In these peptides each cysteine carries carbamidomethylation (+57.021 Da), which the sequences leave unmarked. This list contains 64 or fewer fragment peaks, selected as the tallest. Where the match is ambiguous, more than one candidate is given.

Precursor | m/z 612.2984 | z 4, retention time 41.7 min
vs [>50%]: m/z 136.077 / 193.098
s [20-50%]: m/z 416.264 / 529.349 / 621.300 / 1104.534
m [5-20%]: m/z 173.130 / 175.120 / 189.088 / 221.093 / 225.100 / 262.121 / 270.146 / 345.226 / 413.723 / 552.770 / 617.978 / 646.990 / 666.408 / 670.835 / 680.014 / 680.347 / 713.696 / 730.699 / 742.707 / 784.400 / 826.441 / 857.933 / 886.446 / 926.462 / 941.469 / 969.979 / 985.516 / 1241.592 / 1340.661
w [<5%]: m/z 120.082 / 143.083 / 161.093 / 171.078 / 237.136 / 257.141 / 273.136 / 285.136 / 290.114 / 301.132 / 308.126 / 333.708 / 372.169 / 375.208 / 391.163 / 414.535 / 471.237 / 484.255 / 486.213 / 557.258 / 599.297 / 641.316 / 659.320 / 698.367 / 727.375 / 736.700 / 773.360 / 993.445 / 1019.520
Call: GYSTVSHFNIVHYDCHLAAVR
ID confidence: near certain, 99%
Modifications: only the fixed ones
Monoisotopic mass: 2445.1648 Da
Mass error: -0.1 ppm
Intensity explained: 92%
Bonds covered: 18 of 20
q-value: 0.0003
Ion assignments:
- imm(F), 120.082
- imm(Y), 136.077
- int(AA), 143.083
- int(ST-CO), 161.093
- int(ST-H2O), 171.078
- y1, 175.120
- int(ST), 189.088
- a2, 193.098
- b2, 221.093
- int(SH), 225.100
- int(VH), 237.136
- int(HF-CO), 257.141
- int(FN), 262.121
- int(HY-CO), 273.136
- int(HF), 285.136
- b3-H2O, 290.114
- int(HY), 301.132
- b3, 308.126
- y6 2+, 333.708
- y3, 345.226
- int(SHF), 372.169
- int(FNI), 375.208
- b4-H2O, 391.163
- y7 2+, 413.723
- y10 3+, 414.535
- y4, 416.264
- y8 2+, 471.237
- int(SHFN), 486.213
- y5, 529.349
- y9 2+, 552.770
- y15 3+, 617.978
- y10 2+, 621.300
- y16 3+, 646.990
- y6, 666.408
- y11 2+, 670.835
- y17 3+, 680.014
- y17 3+ isotope, 680.347
- y18 3+, 713.696
- y12 2+, 727.375
- y19 3+, 742.707
- y13 2+, 784.400
- y7, 826.441
- y14 2+, 857.933
- y15 2+, 926.462
- y8, 941.469
- y16 2+, 969.979
- b9, 993.445
- y17 2+, 1019.520
- y9, 1104.534
- y10, 1241.592
- y11, 1340.661

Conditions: The protease here was trypsin. MS/MS on Orbitrap Exploris 480, fragmentation by HCD.